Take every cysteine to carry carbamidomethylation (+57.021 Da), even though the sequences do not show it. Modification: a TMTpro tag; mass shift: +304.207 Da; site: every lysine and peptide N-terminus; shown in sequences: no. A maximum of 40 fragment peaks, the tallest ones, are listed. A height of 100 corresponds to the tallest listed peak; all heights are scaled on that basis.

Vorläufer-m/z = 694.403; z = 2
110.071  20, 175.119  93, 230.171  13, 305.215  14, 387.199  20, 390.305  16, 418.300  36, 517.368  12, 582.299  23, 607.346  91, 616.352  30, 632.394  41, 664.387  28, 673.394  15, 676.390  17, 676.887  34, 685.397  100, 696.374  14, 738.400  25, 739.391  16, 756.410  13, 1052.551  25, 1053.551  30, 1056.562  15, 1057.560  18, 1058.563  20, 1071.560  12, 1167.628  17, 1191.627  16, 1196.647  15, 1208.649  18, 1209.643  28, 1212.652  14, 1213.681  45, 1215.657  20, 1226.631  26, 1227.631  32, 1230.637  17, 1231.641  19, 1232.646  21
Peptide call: IVDNVRPDR [0.95]
Modifications: only the fixed ones
Molecular formula: C53[13C]7H103N17[15N]2O18
Intensity explained: 48%
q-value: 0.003
Protein: Probable ATP-dependent RNA helicase DDX46 (DDX46, Q7L014)
Protein positions: 546-554
Protein's organism: Homo sapiens
Neutral mass: 1386.791 Da
Fragment annotation: y1 (175.119), tag ion (305.215), y3 (387.199), a1 (390.305), b1 (418.300), b2 (517.368), b8^2+ (607.346), b3 (632.394), prec-H2O^2+ (685.397), y6-H2O (738.400), y6-NH3 (739.391), y6 (756.410), b8 (1213.681)

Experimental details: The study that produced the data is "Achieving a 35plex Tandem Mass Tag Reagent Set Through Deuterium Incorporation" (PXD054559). Source organism: Homo sapiens. Cell lysis in 8 M urea/EPPS, reduction (TCEP), alkylation (iodoacetamide), chloroform-methanol precipitation, Lys-C/trypsin digestion, TMTpro/TMTproD labelling with bridge channel, pooling, Sep-Pak desalting; Orbitrap Exploris 480 / Eclipse LC-MS/MS. Sample conditions: material: cells. The enzyme used for digestion was trypsin. Fragmented by HCD.